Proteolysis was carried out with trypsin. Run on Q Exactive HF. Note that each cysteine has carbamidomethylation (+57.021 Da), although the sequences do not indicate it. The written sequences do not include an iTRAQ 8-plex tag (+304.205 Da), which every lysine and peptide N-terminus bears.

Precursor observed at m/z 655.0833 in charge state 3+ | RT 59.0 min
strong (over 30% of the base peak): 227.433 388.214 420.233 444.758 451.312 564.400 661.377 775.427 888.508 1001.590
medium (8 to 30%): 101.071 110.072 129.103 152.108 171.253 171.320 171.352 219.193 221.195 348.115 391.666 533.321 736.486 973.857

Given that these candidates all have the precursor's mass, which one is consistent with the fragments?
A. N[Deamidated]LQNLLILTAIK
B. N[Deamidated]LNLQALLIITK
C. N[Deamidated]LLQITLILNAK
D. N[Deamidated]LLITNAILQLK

(A)
The b and y ion matches total 9 for A, 4 for B, 3 for C and 4 for D.

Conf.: confident
Fragment annotation: Imm-Q (101.071), b1 (420.233), y1 (451.312), b2 (533.321), y2 (564.400), b3 (661.377), y4 (736.486), b4 (775.427), b5 (888.508), b6 (1001.590)